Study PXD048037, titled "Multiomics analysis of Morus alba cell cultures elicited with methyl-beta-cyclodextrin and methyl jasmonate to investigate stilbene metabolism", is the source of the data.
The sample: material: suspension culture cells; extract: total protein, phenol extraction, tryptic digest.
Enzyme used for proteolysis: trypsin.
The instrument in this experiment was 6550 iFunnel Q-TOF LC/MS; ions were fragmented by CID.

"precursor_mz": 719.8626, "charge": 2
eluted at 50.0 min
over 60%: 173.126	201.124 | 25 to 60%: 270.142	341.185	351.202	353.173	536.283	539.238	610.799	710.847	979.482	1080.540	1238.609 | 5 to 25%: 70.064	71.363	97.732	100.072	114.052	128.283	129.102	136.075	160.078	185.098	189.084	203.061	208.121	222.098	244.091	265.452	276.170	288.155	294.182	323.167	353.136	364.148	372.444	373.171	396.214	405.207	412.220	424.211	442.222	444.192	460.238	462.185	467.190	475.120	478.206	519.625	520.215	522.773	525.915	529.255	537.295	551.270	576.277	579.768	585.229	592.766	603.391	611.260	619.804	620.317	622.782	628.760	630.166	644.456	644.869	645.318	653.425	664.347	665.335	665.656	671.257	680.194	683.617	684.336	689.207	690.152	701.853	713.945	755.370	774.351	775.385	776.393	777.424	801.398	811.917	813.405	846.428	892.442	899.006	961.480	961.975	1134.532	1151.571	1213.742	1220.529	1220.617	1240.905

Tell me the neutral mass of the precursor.
1437.711 Da, where the mass equals 2 times (m/z − 1.00728).

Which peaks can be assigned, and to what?
294.18 -> y2+ +FK | 351.20 -> y3+ +G | 536.28 -> y5+ +NA | 664.35 -> y6+ +Q | 777.42 -> y7+ +L | 892.44 -> y8+ +D | 979.48 -> y9+ +S | 1080.54 -> y10+ +T | 1151.57 -> y11+ +A | 1238.61 -> y12+ +S | 619.80 -> y12++ | 201.12 -> b2+ +SL | 288.16 -> b3+ +S | 460.24 -> b5+ +AT | 775.39 -> b8+ +SDL | 129.10 -> y1-H2O+ | 276.17 -> y2-H2O+ | 405.21 -> y4-NH3+ | 961.48 -> y9-H2O+ | 1134.53 -> y11-NH3+ | 610.80 -> y12-H2O++ | 270.14 -> b3-H2O+ | 341.19 -> b4-H2O+ | 442.22 -> b5-H2O+ | 529.26 -> b6-H2O+ | 173.13 -> a2+ | 710.85 -> p-H2O++

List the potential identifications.
- SLSATSDLQNAGFK, probability 99%

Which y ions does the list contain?
y2, y3, y5, y6, y7, y8, y9, y10, y11 and y12.

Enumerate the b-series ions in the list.
b2, b3, b5 and b8.

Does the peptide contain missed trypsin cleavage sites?
No missed sites.

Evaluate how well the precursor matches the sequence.
Computed m/z 719.8623, giving +0.5 ppm error.